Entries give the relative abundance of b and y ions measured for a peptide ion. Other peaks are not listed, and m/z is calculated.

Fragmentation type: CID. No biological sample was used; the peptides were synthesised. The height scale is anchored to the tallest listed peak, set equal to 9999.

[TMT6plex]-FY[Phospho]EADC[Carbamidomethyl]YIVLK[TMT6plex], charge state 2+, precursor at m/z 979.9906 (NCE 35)
mz 376.276 | int 4899 | assignment y1
mz 377.239 | int 1999 | assignment b1
mz 432.791 | int 200 | assignment y5^2
mz 489.360 | int 4099 | assignment y2
mz 512.807 | int 100 | assignment y6^2
mz 570.320 | int 200 | assignment y7^2
mz 588.428 | int 3798 | assignment y3
mz 605.839 | int 200 | assignment y8^2
mz 620.268 | int 1000 | assignment b2
mz 670.360 | int 300 | assignment y9^2
mz 701.512 | int 2500 | assignment y4
mz 749.311 | int 1899 | assignment b3
mz 791.875 | int 800 | assignment y10^2
mz 820.348 | int 1800 | assignment b4
mz 864.576 | int 1600 | assignment y5
mz 935.375 | int 9999 | assignment b5
mz 1024.606 | int 6401 | assignment y6
mz 1095.406 | int 1100 | assignment b6
mz 1139.633 | int 1100 | assignment y7
mz 1210.670 | int 1700 | assignment y8
mz 1258.469 | int 1899 | assignment b7
mz 1339.713 | int 900 | assignment y9
mz 1371.553 | int 3000 | assignment b8
mz 1470.621 | int 3701 | assignment b9
mz 1582.743 | int 1100 | assignment y10
mz 1583.705 | int 3300 | assignment b10

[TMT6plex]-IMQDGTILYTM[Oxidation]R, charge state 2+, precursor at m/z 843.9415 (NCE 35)
mz 343.254 | int 100 | assignment b1
mz 812.433 | int 9999 | assignment y6
mz 988.534 | int 100 | assignment b7
mz 1101.618 | int 200 | assignment b8
mz 1264.681 | int 100 | assignment b9

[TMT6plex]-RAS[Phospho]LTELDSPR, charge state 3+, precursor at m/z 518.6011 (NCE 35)
mz 175.119 | int 1600 | assignment y1
mz 180.106 | int 100 | assignment y3^2
mz 193.639 | int 400 | assignment b1^2
mz 229.158 | int 300 | assignment b2^2
mz 237.619 | int 200 | assignment y4^2
mz 272.172 | int 1200 | assignment y2
mz 312.657 | int 900 | assignment b3^2
mz 359.204 | int 9799 | assignment y3
mz 369.199 | int 300 | assignment b4^2
mz 386.271 | int 400 | assignment b1
mz 409.206 | int 400 | assignment y7^2
mz 419.723 | int 1899 | assignment b5^2
mz 457.308 | int 1999 | assignment b2
mz 465.748 | int 900 | assignment y8^2
mz 474.231 | int 6098 | assignment y4
mz 484.244 | int 2900 | assignment b6^2
mz 540.786 | int 3100 | assignment b7^2
mz 549.247 | int 9101 | assignment y9^2
mz 584.766 | int 500 | assignment y10^2
mz 587.315 | int 3100 | assignment y5
mz 598.300 | int 9999 | assignment b8^2
mz 624.307 | int 700 | assignment b3
mz 641.816 | int 1000 | assignment b9^2
mz 690.342 | int 1600 | assignment b10^2
mz 716.357 | int 3200 | assignment y6
mz 737.391 | int 200 | assignment b4
mz 817.405 | int 1500 | assignment y7
mz 838.439 | int 200 | assignment b5
mz 930.489 | int 600 | assignment y8
mz 967.481 | int 100 | assignment b6

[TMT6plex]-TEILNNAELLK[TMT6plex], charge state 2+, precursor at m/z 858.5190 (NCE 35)
mz 331.218 | int 2099 | assignment b1
mz 376.276 | int 8598 | assignment y1
mz 460.260 | int 9999 | assignment b2
mz 489.360 | int 4699 | assignment y2
mz 572.350 | int 900 | assignment y8^2
mz 573.345 | int 8197 | assignment b3
mz 602.444 | int 6601 | assignment y3
mz 628.892 | int 100 | assignment y9^2
mz 686.429 | int 6498 | assignment b4
mz 731.486 | int 3501 | assignment y4
mz 800.472 | int 4299 | assignment b5
mz 802.524 | int 4699 | assignment y5
mz 914.514 | int 3999 | assignment b6
mz 916.567 | int 4199 | assignment y6
mz 985.552 | int 3200 | assignment b7
mz 1030.609 | int 7597 | assignment y7
mz 1114.594 | int 6498 | assignment b8
mz 1143.693 | int 7597 | assignment y8
mz 1227.678 | int 4599 | assignment b9
mz 1256.778 | int 3899 | assignment y9
mz 1340.762 | int 5097 | assignment b10
mz 1385.820 | int 1899 | assignment y10

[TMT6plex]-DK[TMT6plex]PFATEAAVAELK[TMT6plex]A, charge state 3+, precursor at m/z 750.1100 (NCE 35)
mz 345.197 | int 909 | assignment b1
mz 400.258 | int 114 | assignment b3^2
mz 447.313 | int 1705 | assignment y2
mz 473.792 | int 341 | assignment b4^2
mz 509.310 | int 682 | assignment b5^2
mz 559.834 | int 568 | assignment b6^2
mz 560.397 | int 2158 | assignment y3
mz 616.358 | int 227 | assignment y10^2
mz 624.355 | int 2614 | assignment b7^2
mz 651.877 | int 114 | assignment y11^2
mz 659.874 | int 4206 | assignment b8^2
mz 689.440 | int 2614 | assignment y4
mz 695.393 | int 9999 | assignment b9^2
mz 702.455 | int 455 | assignment b2
mz 725.411 | int 114 | assignment y12^2
mz 760.477 | int 3751 | assignment y5
mz 780.445 | int 4431 | assignment b11^2
mz 799.508 | int 114 | assignment b3
mz 844.967 | int 5227 | assignment b12^2
mz 859.545 | int 1819 | assignment y6
mz 901.509 | int 2158 | assignment b13^2
mz 930.582 | int 1136 | assignment y7
mz 946.576 | int 227 | assignment b4
mz 952.567 | int 1364 | assignment y14^2
mz 1001.619 | int 909 | assignment y8
mz 1017.613 | int 114 | assignment b5
mz 1130.662 | int 227 | assignment y9
mz 1231.710 | int 227 | assignment y10
mz 1389.778 | int 114 | assignment b9

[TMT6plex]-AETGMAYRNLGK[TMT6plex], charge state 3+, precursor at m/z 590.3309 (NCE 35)
mz 273.694 | int 700 | assignment y3^2
mz 301.207 | int 1400 | assignment b1
mz 376.276 | int 1600 | assignment y1
mz 408.766 | int 400 | assignment y5^2
mz 430.250 | int 3300 | assignment b2
mz 433.297 | int 8197 | assignment y2
mz 490.298 | int 800 | assignment y6^2
mz 525.817 | int 700 | assignment y7^2
mz 531.298 | int 1000 | assignment b3
mz 546.381 | int 4299 | assignment y3
mz 555.284 | int 7402 | assignment b8^2
mz 612.306 | int 1999 | assignment b9^2
mz 619.847 | int 1999 | assignment y9^2
mz 660.424 | int 6899 | assignment y4
mz 668.848 | int 900 | assignment b10^2
mz 670.371 | int 9999 | assignment y10^2
mz 697.358 | int 1300 | assignment b11^2
mz 719.360 | int 3300 | assignment b5
mz 734.893 | int 3798 | assignment y11^2
mz 790.397 | int 6801 | assignment b6
mz 816.525 | int 200 | assignment y5
mz 953.460 | int 1899 | assignment b7
mz 1050.626 | int 200 | assignment y7
mz 1109.561 | int 100 | assignment b8

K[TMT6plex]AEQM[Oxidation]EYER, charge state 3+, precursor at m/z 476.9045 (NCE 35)
mz 175.119 | int 1153 | assignment y1
mz 215.155 | int 192 | assignment b2^2
mz 279.676 | int 961 | assignment b3^2
mz 304.162 | int 1346 | assignment y2
mz 343.705 | int 1346 | assignment b4^2
mz 372.155 | int 2500 | assignment y5^2
mz 417.223 | int 3654 | assignment b5^2
mz 429.302 | int 5190 | assignment b2
mz 436.184 | int 4614 | assignment y6^2
mz 467.225 | int 9999 | assignment y3
mz 500.706 | int 961 | assignment y7^2
mz 536.224 | int 384 | assignment y8^2
mz 558.345 | int 3462 | assignment b3
mz 563.276 | int 961 | assignment b7^2
mz 596.267 | int 3269 | assignment y4
mz 627.797 | int 1538 | assignment b8^2
mz 686.403 | int 769 | assignment b4
mz 743.303 | int 2307 | assignment y5
mz 871.361 | int 577 | assignment y6

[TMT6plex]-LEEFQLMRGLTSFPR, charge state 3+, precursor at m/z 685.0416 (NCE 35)
mz 272.172 | int 1111 | assignment y2
mz 343.254 | int 1389 | assignment b1
mz 360.706 | int 278 | assignment y6^2
mz 419.240 | int 555 | assignment y3
mz 467.267 | int 417 | assignment y8^2
mz 472.297 | int 2639 | assignment b2
mz 506.272 | int 1250 | assignment y4
mz 532.787 | int 278 | assignment y9^2
mz 589.329 | int 2778 | assignment y10^2
mz 601.339 | int 5971 | assignment b3
mz 607.320 | int 2221 | assignment y5
mz 638.850 | int 3889 | assignment b8^2
mz 653.358 | int 1250 | assignment y11^2
mz 667.360 | int 1528 | assignment b9^2
mz 720.404 | int 1250 | assignment y6
mz 723.902 | int 1666 | assignment b10^2
mz 726.893 | int 9999 | assignment y12^2
mz 748.408 | int 2084 | assignment b4
mz 774.426 | int 2084 | assignment b11^2
mz 777.425 | int 6113 | assignment y7
mz 791.414 | int 5834 | assignment y13^2
mz 817.942 | int 6806 | assignment b12^2
mz 855.935 | int 5000 | assignment y14^2
mz 876.466 | int 5414 | assignment b5
mz 891.477 | int 7363 | assignment b13^2
mz 933.526 | int 139 | assignment y8
mz 940.003 | int 3889 | assignment b14^2
mz 989.551 | int 2361 | assignment b6
mz 1120.591 | int 833 | assignment b7

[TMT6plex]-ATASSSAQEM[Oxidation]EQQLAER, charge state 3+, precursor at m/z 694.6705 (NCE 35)
mz 301.207 | int 810 | assignment b1
mz 304.162 | int 5941 | assignment y2
mz 372.704 | int 540 | assignment y6^2
mz 375.199 | int 9999 | assignment y3
mz 402.255 | int 540 | assignment b2
mz 437.225 | int 1080 | assignment y7^2
mz 473.292 | int 1890 | assignment b3
mz 488.283 | int 6214 | assignment y4
mz 510.743 | int 1890 | assignment y8^2
mz 560.324 | int 2160 | assignment b4
mz 575.264 | int 3241 | assignment y9^2
mz 616.341 | int 5133 | assignment y5
mz 639.293 | int 2431 | assignment y10^2
mz 647.356 | int 2160 | assignment b5
mz 674.812 | int 4861 | assignment y11^2
mz 718.328 | int 1080 | assignment y12^2
mz 734.388 | int 3781 | assignment b6
mz 744.400 | int 2701 | assignment y6
mz 761.844 | int 540 | assignment y13^2
mz 805.425 | int 4861 | assignment b7
mz 840.878 | int 810 | assignment y15^2
mz 873.442 | int 2971 | assignment y7
mz 933.484 | int 3781 | assignment b8
mz 1020.478 | int 2701 | assignment y8
mz 1062.526 | int 2160 | assignment b9
mz 1149.521 | int 1620 | assignment y9
mz 1209.562 | int 540 | assignment b10
mz 1277.579 | int 540 | assignment y10
mz 1338.604 | int 810 | assignment b11
mz 1466.663 | int 270 | assignment b12

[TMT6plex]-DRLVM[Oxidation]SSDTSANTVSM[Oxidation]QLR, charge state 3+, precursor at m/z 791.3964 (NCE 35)
mz 575.292 | int 5624 | assignment b8^2
mz 650.329 | int 1250 | assignment y5
mz 669.332 | int 625 | assignment b10^2
mz 704.851 | int 1250 | assignment b11^2
mz 749.397 | int 9999 | assignment y6
mz 761.872 | int 1875 | assignment b12^2
mz 812.396 | int 1250 | assignment b13^2
mz 850.445 | int 625 | assignment y7
mz 861.930 | int 1250 | assignment b14^2
mz 905.446 | int 625 | assignment b15^2
mz 964.488 | int 625 | assignment y8
mz 1035.525 | int 625 | assignment y9
mz 1099.535 | int 625 | assignment b18^2
mz 1223.605 | int 1875 | assignment y11

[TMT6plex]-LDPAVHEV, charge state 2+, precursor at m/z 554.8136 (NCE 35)
mz 247.129 | int 100 | assignment y2
mz 384.188 | int 2099 | assignment y3
mz 431.753 | int 5297 | assignment b6^2
mz 458.281 | int 8197 | assignment b2
mz 483.256 | int 300 | assignment y4
mz 496.274 | int 9999 | assignment b7^2
mz 626.371 | int 800 | assignment b4
mz 651.346 | int 5200 | assignment y6
mz 725.440 | int 5898 | assignment b5
mz 862.498 | int 600 | assignment b6

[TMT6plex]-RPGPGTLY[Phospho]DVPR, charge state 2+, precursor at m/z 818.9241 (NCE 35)
mz 272.172 | int 1100 | assignment y2
mz 371.240 | int 7699 | assignment y3
mz 386.271 | int 5400 | assignment b1
mz 472.218 | int 200 | assignment y7^2
mz 483.324 | int 500 | assignment b2
mz 486.267 | int 600 | assignment y4
mz 540.346 | int 700 | assignment b3
mz 549.255 | int 200 | assignment y9^2
mz 576.294 | int 400 | assignment b8^2
mz 577.766 | int 300 | assignment y10^2
mz 626.292 | int 200 | assignment y11^2
mz 633.808 | int 1200 | assignment b9^2
mz 637.398 | int 700 | assignment b4
mz 683.342 | int 1300 | assignment b10^2
mz 694.420 | int 700 | assignment b5
mz 729.297 | int 1300 | assignment y5
mz 795.467 | int 1700 | assignment b6
mz 842.381 | int 300 | assignment y6
mz 908.552 | int 400 | assignment b7
mz 943.428 | int 400 | assignment y7
mz 1000.450 | int 200 | assignment y8
mz 1097.503 | int 800 | assignment y9
mz 1151.581 | int 500 | assignment b8
mz 1154.524 | int 1800 | assignment y10
mz 1251.577 | int 7299 | assignment y11
mz 1266.608 | int 9999 | assignment b9
mz 1365.677 | int 2099 | assignment b10
mz 1462.729 | int 1500 | assignment b11

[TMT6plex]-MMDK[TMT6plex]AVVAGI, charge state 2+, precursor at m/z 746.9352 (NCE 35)
mz 361.211 | int 300 | assignment b1
mz 492.251 | int 200 | assignment b2
mz 518.290 | int 2900 | assignment b5^2
mz 567.824 | int 7900 | assignment b6^2
mz 607.278 | int 3200 | assignment b3
mz 617.359 | int 9999 | assignment b7^2
mz 652.877 | int 5297 | assignment b8^2
mz 681.388 | int 3100 | assignment b9^2
mz 886.592 | int 2300 | assignment y7
mz 964.536 | int 100 | assignment b4
mz 1001.619 | int 300 | assignment y8
mz 1035.573 | int 200 | assignment b5
mz 1132.660 | int 400 | assignment y9
mz 1134.642 | int 400 | assignment b6
mz 1233.710 | int 100 | assignment b7

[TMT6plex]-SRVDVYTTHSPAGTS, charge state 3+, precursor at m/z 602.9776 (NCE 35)
mz 237.155 | int 133 | assignment b2^2
mz 317.202 | int 133 | assignment b1
mz 344.203 | int 3066 | assignment b4^2
mz 393.737 | int 267 | assignment b5^2
mz 432.209 | int 2267 | assignment y5
mz 475.269 | int 133 | assignment b6^2
mz 519.241 | int 1200 | assignment y6
mz 525.793 | int 400 | assignment b7^2
mz 572.372 | int 267 | assignment b3
mz 576.317 | int 1333 | assignment b8^2
mz 644.846 | int 3733 | assignment b9^2
mz 656.300 | int 267 | assignment y7
mz 687.399 | int 533 | assignment b4
mz 688.362 | int 9999 | assignment b10^2
mz 772.407 | int 800 | assignment b12^2
mz 800.918 | int 400 | assignment b13^2
mz 1120.527 | int 400 | assignment y11
mz 1151.626 | int 267 | assignment b8